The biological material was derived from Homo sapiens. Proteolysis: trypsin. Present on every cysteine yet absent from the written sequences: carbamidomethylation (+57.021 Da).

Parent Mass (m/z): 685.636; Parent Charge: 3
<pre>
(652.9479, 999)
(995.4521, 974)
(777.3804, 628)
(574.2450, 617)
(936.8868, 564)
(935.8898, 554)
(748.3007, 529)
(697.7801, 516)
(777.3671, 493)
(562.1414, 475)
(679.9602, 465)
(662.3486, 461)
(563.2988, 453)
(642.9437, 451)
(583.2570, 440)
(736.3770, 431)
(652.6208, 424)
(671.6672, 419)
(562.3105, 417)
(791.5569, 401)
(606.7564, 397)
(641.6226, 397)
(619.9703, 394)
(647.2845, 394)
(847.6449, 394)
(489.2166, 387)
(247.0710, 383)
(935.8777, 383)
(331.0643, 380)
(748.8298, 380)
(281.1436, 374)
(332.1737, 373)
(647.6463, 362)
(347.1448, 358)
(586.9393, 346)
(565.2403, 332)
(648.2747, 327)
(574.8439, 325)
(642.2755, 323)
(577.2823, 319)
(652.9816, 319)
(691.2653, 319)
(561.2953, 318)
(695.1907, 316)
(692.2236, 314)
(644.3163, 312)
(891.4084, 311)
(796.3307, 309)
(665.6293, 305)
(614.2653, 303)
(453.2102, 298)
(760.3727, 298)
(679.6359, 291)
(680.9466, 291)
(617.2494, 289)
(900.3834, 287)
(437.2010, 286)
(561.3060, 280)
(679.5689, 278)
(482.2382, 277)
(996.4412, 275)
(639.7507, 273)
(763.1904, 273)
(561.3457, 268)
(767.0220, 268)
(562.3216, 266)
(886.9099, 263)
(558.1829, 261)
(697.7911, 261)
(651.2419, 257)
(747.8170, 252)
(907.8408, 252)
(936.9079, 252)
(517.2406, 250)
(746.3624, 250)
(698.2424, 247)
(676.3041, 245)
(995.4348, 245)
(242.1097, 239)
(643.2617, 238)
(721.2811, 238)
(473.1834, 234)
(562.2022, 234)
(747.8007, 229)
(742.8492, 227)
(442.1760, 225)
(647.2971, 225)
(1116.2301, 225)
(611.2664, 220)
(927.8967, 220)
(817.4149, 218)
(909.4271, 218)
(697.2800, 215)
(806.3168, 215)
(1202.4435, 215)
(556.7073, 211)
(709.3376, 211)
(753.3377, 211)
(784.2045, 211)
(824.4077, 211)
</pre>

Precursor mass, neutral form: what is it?
From (m/z − 1.00728) × 3 we get 2053.886 Da.

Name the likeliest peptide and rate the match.
IACKS[Phospho]PPPESMDTPTSTR [0.99]

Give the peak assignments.
995.4521 = y9, 574.2450 = b10^2+, 935.8898 = y16^2+, 777.3671 = y7, 679.9602 = prec-17^3+, 662.3486 = y6, 736.3770 = b7-98, 489.2166 = y9-18^2+, 565.2403 = b10-18^2+, 652.9816 = prec-98^3+, 561.2953 = y5, 796.3307 = b14^2+, 679.6359 = prec-18^3+, 886.9099 = y16-98^2+, 747.8007 = b13^2+, 742.8492 = y14-98^2+, 611.2664 = y11^2+, 697.2800 = b12^2+

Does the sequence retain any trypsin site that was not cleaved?
The number of missed sites is 1: after K4.

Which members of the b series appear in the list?
b10, b12, b13 and b14.

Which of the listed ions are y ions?
y5, y6, y7, y9, y11 and y16.